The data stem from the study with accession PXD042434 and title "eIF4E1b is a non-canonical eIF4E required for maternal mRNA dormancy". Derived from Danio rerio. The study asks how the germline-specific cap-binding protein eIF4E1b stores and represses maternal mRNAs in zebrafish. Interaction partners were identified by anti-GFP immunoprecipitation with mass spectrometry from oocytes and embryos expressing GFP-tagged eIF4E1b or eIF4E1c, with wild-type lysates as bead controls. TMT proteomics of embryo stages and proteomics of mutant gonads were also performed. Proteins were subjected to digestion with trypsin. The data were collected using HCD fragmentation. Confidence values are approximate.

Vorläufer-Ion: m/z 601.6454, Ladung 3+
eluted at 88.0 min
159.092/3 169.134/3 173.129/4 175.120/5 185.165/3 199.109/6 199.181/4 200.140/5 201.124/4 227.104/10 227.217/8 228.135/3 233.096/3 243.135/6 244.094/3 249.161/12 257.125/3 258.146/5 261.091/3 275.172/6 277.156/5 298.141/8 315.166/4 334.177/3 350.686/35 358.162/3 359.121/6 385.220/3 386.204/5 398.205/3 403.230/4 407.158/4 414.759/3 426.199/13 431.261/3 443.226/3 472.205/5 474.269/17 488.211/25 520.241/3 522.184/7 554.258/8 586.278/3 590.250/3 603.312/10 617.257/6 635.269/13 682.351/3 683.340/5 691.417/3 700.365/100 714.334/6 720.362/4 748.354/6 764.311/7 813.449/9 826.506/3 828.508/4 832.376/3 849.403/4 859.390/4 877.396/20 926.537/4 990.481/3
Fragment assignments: 199.109 is internal-PE-CO, 227.104 is internal-PE, 243.135 is internal-IE, 244.094 is internal-GAD, 249.161 is a2, 257.125 is internal-QQ, 258.146 is y2-NH3, 275.172 is y2, 277.156 is b2, 298.141 is internal-PEA, 334.177 is b3, 350.686 is y6^2, 358.162 is internal-DIE, 359.121 is internal-GADD, 385.220 is y3-H2O, 386.204 is y3-NH3, 403.230 is y3, 407.158 is internal-YGAD, 426.199 is internal-PEAQ, 474.269 is y4, 520.241 is b5, 554.258 is internal-PEAQQ, 603.312 is y5, 617.257 is b6-H2O, 635.269 is b6, 682.351 is y6-H2O, 683.340 is y6-NH3, 700.365 is y6, 720.362 is a7, 748.354 is b7, 813.449 is y7, 849.403 is a8, 859.390 is b8-H2O, 877.396 is b8, 926.537 is y8, 990.481 is b9
Best match: IYGADDIELLPEAQQK (0.99)
Elemental formula: C80H127N19O28; Theoretical neutral mass: 1801.9098 Da; Error: +2.5 ppm; Explained intensity: 73%; Bond coverage: 12 of 15; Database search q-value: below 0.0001; Observed mass: 1801.914 Da